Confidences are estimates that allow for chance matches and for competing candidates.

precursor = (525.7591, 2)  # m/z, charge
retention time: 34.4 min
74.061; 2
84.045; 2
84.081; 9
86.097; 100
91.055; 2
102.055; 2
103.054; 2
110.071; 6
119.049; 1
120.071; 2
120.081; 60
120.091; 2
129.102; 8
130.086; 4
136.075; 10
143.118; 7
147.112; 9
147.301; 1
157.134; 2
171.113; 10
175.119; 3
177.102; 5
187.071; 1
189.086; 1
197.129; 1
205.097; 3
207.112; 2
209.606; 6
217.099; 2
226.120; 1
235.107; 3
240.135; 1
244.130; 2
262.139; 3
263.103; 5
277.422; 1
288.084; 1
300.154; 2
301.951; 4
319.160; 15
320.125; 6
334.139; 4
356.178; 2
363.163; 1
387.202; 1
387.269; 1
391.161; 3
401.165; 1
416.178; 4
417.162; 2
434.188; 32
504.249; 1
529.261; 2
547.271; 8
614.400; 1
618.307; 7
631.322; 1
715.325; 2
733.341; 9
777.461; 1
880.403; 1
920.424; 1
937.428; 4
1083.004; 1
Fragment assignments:
ion	m/z
imm K-NH3	84.081
imm L/I	86.097
imm F	120.081
y1-H2O	129.102
y1-NH3	130.086
a2	143.118
y1	147.112
b2	171.113
internal-GF-CO	177.102
internal-DA	187.071
internal-GF	205.097
internal-FD-CO	235.107
y2-H2O	244.130
y2	262.139
internal-FD	263.103
internal-N[+0.9840]GD	288.084
internal-DAL	300.154
y3	319.160
internal-GFD	320.125
internal-FDA	334.139
internal-GFDA	391.161
internal-LN[+0.9840]GD	401.165
y4-H2O	416.178
y4-NH3	417.162
y4	434.188
b5	504.249
y5-H2O	529.261
y5	547.271
y6	618.307
b7-NH3	715.325
y7	733.341
y8	880.403
y9	937.428
Suggested sequence: LGFDALN[+0.9840]GDK [secure]
Mods: deamidation on N7 | Formula: C46H71N11O17 | Monoisotopic mass: 1049.5029 Da | Backbone bonds with an ion: 9 of 9 | Neutral mass: 1049.504 Da

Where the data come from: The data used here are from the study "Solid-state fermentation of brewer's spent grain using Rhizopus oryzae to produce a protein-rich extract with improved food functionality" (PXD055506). Species listed for the study: Hordeum vulgare and Rhizopus arrhizus. Sample conditions: treatment: solid-state fermentation with Rhizopus oryzae. Proteolytic enzyme: trypsin. Instrument = Q Exactive HF; fragmentation = HCD.